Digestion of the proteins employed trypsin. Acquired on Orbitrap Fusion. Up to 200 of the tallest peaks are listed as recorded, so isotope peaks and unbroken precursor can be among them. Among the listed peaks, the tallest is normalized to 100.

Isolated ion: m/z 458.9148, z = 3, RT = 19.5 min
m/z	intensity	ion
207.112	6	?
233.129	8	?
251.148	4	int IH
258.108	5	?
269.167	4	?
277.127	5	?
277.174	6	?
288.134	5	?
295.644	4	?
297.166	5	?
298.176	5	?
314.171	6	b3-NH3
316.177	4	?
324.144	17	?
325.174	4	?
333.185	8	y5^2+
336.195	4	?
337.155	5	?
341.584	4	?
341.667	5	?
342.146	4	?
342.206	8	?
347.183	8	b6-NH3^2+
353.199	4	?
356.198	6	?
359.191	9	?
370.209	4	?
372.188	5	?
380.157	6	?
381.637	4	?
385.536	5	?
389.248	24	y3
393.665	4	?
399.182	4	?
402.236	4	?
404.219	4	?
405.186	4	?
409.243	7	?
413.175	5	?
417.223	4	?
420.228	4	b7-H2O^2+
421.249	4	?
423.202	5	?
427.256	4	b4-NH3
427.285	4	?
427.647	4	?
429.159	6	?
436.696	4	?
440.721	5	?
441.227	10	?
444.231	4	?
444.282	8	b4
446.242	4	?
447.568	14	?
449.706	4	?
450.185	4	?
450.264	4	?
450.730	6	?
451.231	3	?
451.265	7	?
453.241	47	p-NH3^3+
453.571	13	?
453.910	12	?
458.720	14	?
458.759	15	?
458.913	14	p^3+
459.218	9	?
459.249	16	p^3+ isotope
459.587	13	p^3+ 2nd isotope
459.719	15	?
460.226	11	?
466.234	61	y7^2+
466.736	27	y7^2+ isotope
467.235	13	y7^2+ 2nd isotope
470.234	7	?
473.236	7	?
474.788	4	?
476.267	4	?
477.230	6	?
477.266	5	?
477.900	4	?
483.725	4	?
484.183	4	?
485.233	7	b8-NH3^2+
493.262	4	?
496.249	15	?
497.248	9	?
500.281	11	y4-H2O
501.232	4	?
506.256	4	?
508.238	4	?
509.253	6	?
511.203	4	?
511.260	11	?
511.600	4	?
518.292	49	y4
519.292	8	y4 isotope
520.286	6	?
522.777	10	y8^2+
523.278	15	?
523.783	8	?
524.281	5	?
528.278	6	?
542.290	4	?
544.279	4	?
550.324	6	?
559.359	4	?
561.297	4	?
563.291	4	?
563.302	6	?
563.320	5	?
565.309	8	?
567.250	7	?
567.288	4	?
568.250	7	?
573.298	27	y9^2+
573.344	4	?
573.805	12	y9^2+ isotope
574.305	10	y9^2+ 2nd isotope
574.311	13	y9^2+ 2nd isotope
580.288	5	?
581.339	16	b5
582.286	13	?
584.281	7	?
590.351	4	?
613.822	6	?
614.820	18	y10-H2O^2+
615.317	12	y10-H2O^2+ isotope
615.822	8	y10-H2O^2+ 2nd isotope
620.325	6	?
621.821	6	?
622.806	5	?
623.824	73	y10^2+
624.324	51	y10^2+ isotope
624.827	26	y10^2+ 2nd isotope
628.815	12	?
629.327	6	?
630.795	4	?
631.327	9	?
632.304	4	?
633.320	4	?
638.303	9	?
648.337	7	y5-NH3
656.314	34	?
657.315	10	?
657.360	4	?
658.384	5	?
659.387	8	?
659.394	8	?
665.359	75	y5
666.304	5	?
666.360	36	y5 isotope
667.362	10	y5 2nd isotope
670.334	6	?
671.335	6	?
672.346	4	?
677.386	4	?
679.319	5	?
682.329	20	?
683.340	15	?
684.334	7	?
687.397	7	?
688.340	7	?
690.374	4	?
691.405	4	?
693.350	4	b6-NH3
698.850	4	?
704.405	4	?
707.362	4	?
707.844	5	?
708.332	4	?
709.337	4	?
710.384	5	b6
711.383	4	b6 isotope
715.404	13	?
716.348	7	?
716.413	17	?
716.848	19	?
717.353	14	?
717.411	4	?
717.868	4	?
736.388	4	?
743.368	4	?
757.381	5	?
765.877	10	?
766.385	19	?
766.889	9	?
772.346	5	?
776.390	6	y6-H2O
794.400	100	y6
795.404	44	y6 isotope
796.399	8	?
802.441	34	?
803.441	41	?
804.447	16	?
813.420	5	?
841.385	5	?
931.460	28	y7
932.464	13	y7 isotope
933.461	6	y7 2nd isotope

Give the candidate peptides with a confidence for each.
{"KTTIHEFEITR": "99%"}

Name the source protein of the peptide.
tRNA pseudouridine synthase B (truB, A0ABY0M5Y4, Flavobacterium anhuiense), residues 157 to 167.

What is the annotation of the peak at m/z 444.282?
m/z 444.282 = b4; the first 4 residues (KTTI), charge 1+.